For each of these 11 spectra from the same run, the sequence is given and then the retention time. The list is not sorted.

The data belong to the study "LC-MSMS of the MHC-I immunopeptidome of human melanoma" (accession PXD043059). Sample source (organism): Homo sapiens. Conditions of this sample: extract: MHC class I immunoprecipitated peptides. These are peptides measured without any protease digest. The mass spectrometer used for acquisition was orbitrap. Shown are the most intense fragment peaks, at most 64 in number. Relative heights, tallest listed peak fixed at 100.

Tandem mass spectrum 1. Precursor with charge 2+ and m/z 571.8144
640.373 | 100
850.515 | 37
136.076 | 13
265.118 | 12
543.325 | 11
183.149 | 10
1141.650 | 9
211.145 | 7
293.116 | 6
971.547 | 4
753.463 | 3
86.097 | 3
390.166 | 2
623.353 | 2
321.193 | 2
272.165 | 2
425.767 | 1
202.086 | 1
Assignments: y5 at 543.33, y5^2 at 272.17, y6 at 640.37, y7 at 753.46, y8 at 850.52, y8^2 at 425.77, b2 at 293.12, b3 at 390.17, y6-NH3 at 623.35, a2 at 265.12, internal PL-CO at 183.15, internal PL at 211.15, Imm-L/I at 86.10, Imm-Y at 136.08
Match: YEPLPPTIGR
Estimated confidence: good
Eluted at 60.6 min

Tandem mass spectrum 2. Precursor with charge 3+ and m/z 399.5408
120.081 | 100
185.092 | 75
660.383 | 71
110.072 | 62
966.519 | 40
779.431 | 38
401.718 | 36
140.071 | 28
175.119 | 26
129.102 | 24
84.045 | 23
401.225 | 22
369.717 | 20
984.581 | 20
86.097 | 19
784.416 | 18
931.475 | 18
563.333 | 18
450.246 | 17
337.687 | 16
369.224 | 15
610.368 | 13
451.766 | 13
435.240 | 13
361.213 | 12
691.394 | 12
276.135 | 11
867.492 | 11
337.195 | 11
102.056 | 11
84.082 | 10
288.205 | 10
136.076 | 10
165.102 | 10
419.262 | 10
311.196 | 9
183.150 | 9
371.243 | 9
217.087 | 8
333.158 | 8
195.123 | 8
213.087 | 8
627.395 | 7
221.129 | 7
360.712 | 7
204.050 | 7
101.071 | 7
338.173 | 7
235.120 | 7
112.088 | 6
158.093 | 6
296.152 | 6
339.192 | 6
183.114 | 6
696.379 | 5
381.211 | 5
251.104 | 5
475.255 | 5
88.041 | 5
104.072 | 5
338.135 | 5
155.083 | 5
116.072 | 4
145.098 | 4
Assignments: y1 at 175.12, y2 at 288.21, y3 at 435.24, y4 at 563.33, y5 at 691.39, y7 at 966.52, y1-NH3 at 158.09, y3-CH4SO at 371.24, y5-CH4SO at 627.40, y5-NH3^2 at 337.69, y6-NH3^2 at 401.72, y7-NH3^2 at 475.26, b2-H2O at 213.09, a1 at 102.06, Imm-E-H2O at 84.05, Imm-K-NH3 at 84.08, Imm-L/I at 86.10, Imm-Q at 101.07, Imm-R-NH3 at 112.09, Imm-F at 120.08
Match: ETFQQKM[Oxidation]LR
Estimated confidence: firm
Eluted at 28.9 min

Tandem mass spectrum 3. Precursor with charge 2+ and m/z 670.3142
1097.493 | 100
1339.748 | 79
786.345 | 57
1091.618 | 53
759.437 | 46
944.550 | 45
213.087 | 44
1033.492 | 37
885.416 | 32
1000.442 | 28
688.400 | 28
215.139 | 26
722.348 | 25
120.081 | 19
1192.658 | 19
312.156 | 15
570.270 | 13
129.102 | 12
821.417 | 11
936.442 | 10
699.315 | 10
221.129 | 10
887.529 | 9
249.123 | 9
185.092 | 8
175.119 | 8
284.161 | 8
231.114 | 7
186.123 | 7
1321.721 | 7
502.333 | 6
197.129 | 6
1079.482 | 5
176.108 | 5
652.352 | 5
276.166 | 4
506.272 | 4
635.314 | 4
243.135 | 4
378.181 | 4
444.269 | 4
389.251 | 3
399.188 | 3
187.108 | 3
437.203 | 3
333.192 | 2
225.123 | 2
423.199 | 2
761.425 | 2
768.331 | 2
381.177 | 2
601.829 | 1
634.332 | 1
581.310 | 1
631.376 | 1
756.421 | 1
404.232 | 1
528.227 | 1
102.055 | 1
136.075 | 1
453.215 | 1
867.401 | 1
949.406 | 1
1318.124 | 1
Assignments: y1 at 175.12, y2 at 276.17, y3 at 423.20, y4 at 570.27, y5 at 699.32, y6 at 786.35, y7 at 885.42, y8 at 1000.44, y9 at 1097.49, b2 at 243.14, y4-CH4SO at 506.27, y5-CH4SO at 635.31, y6-CH4SO at 722.35, y6-H2O at 768.33, y7-CH4SO at 821.42, y7-H2O at 867.40, y8-CH4SO at 936.44, y9-CH4SO at 1033.49, y9-H2O at 1079.48, b2-H2O at 225.12, b4-H2O at 437.20, a1 at 102.06, a2 at 215.14, internal PDV at 312.16, internal PDVS at 399.19, internal PDVSE at 528.23, Imm-F at 120.08
Match: ELPDVSEFM[Oxidation]TR
Estimated confidence: firm
Probable second peptide in the scan: FTFGKAGEILTR/2 at m/z 670.37, with b2 at 249.12, y3 at 389.25, b4 at 453.22, y4 at 502.33, b5 at 581.31, y5 at 631.38, y6 at 688.40, y7 at 759.44, y8 at 887.53, y9 at 944.55, y10 at 1091.62
Eluted at 66.1 min

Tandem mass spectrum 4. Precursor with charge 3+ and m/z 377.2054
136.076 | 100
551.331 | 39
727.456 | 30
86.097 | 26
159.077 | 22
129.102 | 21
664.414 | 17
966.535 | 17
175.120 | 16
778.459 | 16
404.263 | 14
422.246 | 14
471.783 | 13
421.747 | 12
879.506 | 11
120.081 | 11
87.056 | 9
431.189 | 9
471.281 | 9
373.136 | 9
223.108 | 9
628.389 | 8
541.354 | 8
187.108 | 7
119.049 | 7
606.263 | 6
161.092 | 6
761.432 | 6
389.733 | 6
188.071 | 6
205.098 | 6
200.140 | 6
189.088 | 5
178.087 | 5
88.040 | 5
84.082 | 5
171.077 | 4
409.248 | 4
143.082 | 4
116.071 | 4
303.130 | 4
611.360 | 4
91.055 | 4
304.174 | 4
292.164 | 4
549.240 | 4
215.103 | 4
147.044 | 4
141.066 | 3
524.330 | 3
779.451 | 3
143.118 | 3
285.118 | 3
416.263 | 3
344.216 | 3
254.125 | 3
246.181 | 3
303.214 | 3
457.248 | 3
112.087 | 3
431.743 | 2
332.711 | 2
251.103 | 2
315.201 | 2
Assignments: y1 at 175.12, y2 at 303.21, y3 at 404.26, y4 at 551.33, y5 at 664.41, y5^2 at 332.71, y6 at 778.46, y6^2 at 389.73, y7 at 879.51, y8 at 966.54, b2 at 251.10, y6-NH3 at 761.43, y7-NH3^2 at 431.74, a2 at 223.11, internal ST-CO at 161.09, internal ST-H2O at 171.08, internal ST at 189.09, internal STN-H2O at 285.12, internal STN at 303.13, Imm-K-NH3 at 84.08, Imm-L/I at 86.10, Imm-N at 87.06, Imm-R-NH3 at 112.09, Imm-F at 120.08, Imm-Y at 136.08
Match: YSTNIFTKR
Estimated confidence: firm
Eluted at 45.1 min

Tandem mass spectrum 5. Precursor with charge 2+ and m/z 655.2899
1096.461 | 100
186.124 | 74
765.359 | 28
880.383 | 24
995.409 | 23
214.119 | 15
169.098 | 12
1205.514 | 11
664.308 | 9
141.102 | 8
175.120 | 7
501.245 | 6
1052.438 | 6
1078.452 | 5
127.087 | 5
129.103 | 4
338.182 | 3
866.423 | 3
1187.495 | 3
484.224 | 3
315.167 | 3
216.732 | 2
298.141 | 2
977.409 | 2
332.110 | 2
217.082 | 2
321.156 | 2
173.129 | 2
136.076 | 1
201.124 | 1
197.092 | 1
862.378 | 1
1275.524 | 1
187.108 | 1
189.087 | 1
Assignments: y1 at 175.12, y2 at 338.18, y3 at 501.25, y4 at 664.31, y5 at 765.36, y6 at 880.38, y7 at 995.41, y8 at 1096.46, b2 at 214.12, b3 at 315.17, y2-NH3 at 321.16, y3-NH3 at 484.22, y6-H2O at 862.38, y7-H2O at 977.41, y8-H2O at 1078.45, b2-NH3 at 197.09, b3-NH3 at 298.14, a2 at 186.12, internal VT-CO at 173.13, internal TD-CO at 189.09, internal VT at 201.12, internal TD at 217.08, internal TDD at 332.11, Imm-Y at 136.08
Match: NVTDDTYYYR
Estimated confidence: firm
Eluted at 46.5 min

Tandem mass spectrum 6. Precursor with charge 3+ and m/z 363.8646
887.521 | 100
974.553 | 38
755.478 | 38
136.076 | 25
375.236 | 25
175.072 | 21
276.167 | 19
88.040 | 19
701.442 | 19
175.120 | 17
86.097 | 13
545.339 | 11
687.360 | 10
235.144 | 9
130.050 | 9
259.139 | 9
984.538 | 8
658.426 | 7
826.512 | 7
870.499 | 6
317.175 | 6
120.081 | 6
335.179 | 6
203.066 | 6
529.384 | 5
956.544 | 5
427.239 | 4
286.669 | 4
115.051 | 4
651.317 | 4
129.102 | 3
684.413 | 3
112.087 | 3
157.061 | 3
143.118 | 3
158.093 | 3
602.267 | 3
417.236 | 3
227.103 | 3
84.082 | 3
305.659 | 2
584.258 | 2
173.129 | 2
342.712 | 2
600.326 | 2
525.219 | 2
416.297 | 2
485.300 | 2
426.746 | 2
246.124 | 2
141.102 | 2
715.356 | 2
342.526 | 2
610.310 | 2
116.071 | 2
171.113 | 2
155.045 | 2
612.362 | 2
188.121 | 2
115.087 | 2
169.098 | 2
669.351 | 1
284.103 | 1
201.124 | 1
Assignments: y1 at 175.12, y2 at 276.17, y3 at 375.24, y3^2 at 188.12, y5 at 545.34, y6 at 701.44, y7 at 887.52, y8 at 974.55, b2 at 203.07, b5 at 602.27, b6 at 715.36, y1-NH3 at 158.09, y2-NH3 at 259.14, y6-NH3 at 684.41, y6-NH3^2 at 342.71, y7-NH3 at 870.50, y8-H2O at 956.54, b5-H2O at 584.26, a1 at 88.04, a2 at 175.07, a6 at 687.36, internal GL-CO at 143.12, internal GL at 171.11, internal VT-CO at 173.13, internal VT at 201.12, Imm-L/I at 86.10, Imm-R-NH3 at 112.09
Match: DSWRGLVTR
Estimated confidence: firm
Eluted at 51.5 min

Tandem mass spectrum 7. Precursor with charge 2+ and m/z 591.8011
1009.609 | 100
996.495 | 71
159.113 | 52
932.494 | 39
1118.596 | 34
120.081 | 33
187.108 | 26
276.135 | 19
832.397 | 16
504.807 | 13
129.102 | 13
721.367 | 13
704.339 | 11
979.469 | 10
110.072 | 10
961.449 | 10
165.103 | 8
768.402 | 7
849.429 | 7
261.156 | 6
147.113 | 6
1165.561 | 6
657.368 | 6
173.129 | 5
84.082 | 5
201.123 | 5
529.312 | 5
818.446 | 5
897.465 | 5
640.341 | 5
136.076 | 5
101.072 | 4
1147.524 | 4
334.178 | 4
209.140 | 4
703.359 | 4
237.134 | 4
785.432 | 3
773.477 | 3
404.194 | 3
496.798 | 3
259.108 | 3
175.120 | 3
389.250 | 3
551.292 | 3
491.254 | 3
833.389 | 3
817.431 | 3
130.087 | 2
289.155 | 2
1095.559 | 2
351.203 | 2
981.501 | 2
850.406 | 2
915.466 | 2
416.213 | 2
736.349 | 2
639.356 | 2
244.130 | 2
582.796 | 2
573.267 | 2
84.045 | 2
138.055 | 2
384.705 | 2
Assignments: y1 at 147.11, y2 at 261.16, y3 at 389.25, y6 at 721.37, y7 at 849.43, y8 at 996.50, y9 at 1095.56, b2 at 187.11, b3 at 334.18, y1-H2O at 129.10, y1-NH3 at 130.09, y2-NH3 at 244.13, y5-CH4SO at 529.31, y6-CH4SO at 657.37, y6-NH3 at 704.34, y7-CH4SO at 785.43, y7-NH3 at 832.40, y8-CH4SO at 932.49, y8-NH3 at 979.47, b5-NH3 at 573.27, a2 at 159.11, precursor-H2O^2 at 582.80, internal FQ at 276.14, internal FQQ at 404.19, Imm-Q-NH3 at 84.05, Imm-K-NH3 at 84.08, Imm-Q at 101.07, Imm-F at 120.08
Match: SVFQQGM[Oxidation]KNK
Estimated confidence: firm
Eluted at 21.8 min

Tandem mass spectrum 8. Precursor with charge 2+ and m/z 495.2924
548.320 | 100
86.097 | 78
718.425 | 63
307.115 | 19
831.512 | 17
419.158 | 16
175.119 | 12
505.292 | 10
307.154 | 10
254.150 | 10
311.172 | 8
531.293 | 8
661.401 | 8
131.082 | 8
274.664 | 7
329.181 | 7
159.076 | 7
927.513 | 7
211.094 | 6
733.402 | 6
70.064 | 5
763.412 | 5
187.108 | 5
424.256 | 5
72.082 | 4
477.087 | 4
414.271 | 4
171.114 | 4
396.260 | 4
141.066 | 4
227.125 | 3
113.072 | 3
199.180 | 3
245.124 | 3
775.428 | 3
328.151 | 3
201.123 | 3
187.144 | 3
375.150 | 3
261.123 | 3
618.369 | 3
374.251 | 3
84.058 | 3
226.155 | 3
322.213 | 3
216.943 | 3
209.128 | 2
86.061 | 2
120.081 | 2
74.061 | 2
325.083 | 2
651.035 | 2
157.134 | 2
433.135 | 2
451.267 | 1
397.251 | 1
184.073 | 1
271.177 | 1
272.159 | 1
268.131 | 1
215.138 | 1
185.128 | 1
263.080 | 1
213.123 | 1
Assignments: y1 at 175.12, y3 at 451.27, y4 at 548.32, y4^2 at 274.66, y5 at 661.40, y6 at 718.43, y7 at 831.51, b2 at 159.08, b3 at 272.16, b4 at 329.18, y2-NH3 at 271.18, y4-NH3 at 531.29, b2-H2O at 141.07, b3-H2O at 254.15, b4-H2O at 311.17, b5-H2O at 424.26, a2 at 131.08, internal LG at 171.11, internal TL-CO at 187.14, internal TL at 215.14, internal PY at 261.12, Imm-P at 70.06, Imm-T at 74.06, Imm-L/I at 86.10
Match: GTLGLPYLR
Estimated confidence: firm
Eluted at 76.0 min

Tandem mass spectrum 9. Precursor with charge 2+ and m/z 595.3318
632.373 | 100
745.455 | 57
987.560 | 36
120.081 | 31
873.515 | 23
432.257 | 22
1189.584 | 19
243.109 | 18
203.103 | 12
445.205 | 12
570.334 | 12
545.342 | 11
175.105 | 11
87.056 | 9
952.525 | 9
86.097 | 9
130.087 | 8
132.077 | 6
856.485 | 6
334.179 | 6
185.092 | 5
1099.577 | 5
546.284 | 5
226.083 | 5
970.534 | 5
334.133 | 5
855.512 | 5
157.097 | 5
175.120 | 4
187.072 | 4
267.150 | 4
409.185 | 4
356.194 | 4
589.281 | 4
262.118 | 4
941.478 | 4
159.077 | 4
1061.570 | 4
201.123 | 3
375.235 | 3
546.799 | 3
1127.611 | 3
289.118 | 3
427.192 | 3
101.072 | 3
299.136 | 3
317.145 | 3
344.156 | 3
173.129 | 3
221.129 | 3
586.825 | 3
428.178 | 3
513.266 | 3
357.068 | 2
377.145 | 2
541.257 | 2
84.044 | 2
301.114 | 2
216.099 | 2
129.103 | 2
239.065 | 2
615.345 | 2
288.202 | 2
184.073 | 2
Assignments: y1 at 175.12, y2 at 288.20, y3 at 375.24, y4 at 432.26, y5 at 545.34, y6 at 632.37, y7 at 745.46, y8 at 873.52, y9 at 987.56, b2 at 203.10, b3 at 317.15, b4 at 445.21, y6-NH3 at 615.35, y8-H2O at 855.51, y8-NH3 at 856.49, y9-NH3 at 970.53, b2-H2O at 185.09, b3-H2O at 299.14, b4-H2O at 427.19, b4-NH3 at 428.18, b5-NH3 at 541.26, a2 at 175.11, internal IS-CO at 173.13, internal IS at 201.12, internal TN at 216.10, internal NQ at 243.11, internal TNQ at 344.16, internal NQI at 356.19, Imm-Q-NH3 at 84.04, Imm-L/I at 86.10, Imm-N at 87.06, Imm-Q at 101.07
Match: TTNQISLGSLR
Estimated confidence: firm
Eluted at 58.9 min

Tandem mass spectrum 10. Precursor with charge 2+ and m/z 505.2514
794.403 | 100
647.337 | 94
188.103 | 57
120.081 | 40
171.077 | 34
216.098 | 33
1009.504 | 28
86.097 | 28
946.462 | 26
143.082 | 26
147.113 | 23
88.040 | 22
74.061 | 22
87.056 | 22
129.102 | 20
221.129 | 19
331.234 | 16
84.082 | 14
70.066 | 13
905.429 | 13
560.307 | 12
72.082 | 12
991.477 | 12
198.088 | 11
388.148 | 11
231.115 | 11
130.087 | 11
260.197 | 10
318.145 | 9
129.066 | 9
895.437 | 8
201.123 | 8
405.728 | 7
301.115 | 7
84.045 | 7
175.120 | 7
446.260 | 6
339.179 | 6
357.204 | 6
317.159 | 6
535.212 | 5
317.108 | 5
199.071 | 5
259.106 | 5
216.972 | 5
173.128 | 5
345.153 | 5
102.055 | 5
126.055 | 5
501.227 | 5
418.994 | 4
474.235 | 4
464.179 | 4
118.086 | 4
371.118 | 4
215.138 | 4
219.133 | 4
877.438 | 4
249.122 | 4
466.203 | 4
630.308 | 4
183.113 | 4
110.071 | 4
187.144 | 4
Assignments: y1 at 147.11, y2 at 260.20, y3 at 331.23, y4 at 446.26, y5 at 560.31, y6 at 647.34, y7 at 794.40, b2 at 216.10, y1-H2O at 129.10, y1-NH3 at 130.09, y6-NH3 at 630.31, y8-H2O at 877.44, b2-H2O at 198.09, b2-NH3 at 199.07, b3-H2O at 345.15, a1 at 87.06, a2 at 188.10, internal TF-CO at 221.13, internal TF-H2O at 231.12, internal TF at 249.12, internal NDA at 301.12, internal SND at 317.11, internal SNDA at 388.15, internal FSND at 464.18, Imm-T at 74.06, Imm-K-NH3 at 84.08, Imm-L/I at 86.10, Imm-D at 88.04, Imm-F at 120.08
Match: NTFSNDALK
Estimated confidence: firm
Eluted at 40.2 min

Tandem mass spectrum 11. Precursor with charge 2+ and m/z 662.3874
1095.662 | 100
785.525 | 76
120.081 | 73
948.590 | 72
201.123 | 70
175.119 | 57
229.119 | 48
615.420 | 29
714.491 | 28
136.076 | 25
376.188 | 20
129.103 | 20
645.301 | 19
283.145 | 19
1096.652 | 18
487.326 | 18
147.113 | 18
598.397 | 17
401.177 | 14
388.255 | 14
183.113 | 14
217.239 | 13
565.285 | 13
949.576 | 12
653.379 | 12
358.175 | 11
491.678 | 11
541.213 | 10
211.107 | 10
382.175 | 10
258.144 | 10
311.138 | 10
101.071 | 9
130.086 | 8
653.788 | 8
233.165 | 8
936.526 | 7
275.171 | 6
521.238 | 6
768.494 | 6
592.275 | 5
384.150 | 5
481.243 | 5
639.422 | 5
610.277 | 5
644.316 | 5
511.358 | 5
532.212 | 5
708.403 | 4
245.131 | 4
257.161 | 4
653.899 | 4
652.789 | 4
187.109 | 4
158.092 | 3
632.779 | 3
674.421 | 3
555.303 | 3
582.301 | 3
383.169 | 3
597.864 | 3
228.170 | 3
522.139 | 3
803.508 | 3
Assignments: y1 at 147.11, y2 at 275.17, y3 at 388.26, y4 at 487.33, y5 at 615.42, y6 at 714.49, y7 at 785.53, y8 at 948.59, y9 at 1095.66, y10^2 at 597.86, b2 at 229.12, b3 at 376.19, b8 at 936.53, y1-H2O at 129.10, y1-NH3 at 130.09, y2-H2O at 257.16, y2-NH3 at 258.14, y5-NH3 at 598.40, y7-NH3 at 768.49, b2-H2O at 211.11, b3-H2O at 358.18, b4-H2O at 521.24, b5-H2O at 592.28, a2 at 201.12, precursor-H2O^2 at 653.38, internal VK at 228.17, internal FY-CO at 283.15, internal FY at 311.14, internal FYA at 382.18, internal VFYA at 481.24, Imm-Q at 101.07, Imm-F at 120.08, Imm-Y at 136.08
Match: EVFYAVKVLQK
Estimated confidence: firm
Eluted at 65.8 min